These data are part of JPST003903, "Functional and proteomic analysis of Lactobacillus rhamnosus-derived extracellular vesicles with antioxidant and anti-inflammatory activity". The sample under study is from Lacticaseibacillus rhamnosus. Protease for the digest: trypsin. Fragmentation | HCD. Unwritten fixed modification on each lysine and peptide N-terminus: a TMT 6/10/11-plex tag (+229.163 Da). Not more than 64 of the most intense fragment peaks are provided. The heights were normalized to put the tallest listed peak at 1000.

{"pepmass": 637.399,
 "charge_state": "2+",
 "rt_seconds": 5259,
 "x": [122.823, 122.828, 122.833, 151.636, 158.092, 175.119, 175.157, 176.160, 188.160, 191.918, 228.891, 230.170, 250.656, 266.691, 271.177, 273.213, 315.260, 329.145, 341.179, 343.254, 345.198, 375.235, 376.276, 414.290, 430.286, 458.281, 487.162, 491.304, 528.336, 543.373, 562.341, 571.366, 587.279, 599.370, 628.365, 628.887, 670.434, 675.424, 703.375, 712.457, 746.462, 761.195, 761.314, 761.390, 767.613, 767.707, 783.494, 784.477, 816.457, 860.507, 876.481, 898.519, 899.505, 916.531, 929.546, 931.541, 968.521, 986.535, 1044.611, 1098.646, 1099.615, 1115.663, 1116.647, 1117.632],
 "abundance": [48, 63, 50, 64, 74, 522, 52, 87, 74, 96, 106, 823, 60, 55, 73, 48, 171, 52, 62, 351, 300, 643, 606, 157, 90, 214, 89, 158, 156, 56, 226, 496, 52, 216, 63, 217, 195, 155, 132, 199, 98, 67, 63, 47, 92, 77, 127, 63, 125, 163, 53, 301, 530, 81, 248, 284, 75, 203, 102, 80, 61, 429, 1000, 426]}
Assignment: LANALADK [near certain, 99%]
Modified residues: only the fixed ones; Formula: C51[13C]8H102N12[15N]2O16; Theoretical neutral mass: 1272.7807 Da; Explained intensity: 36%; Cleavages seen: 7 of 7; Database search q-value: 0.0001; Precursor neutral mass: 1272.783 Da
Assigned peaks: 230.17 cleaved tag; 376.28 y1; 343.25 b1; 898.52 b7; 931.54 y7; 562.34 y3; 628.89 parent-NH3^2+; 599.37 b4; 712.46 b5; 315.26 a1; 860.51 y6; 491.30 y2; 414.29 b2; 528.34 b3; 675.42 y4; 783.49 b6; 746.46 y5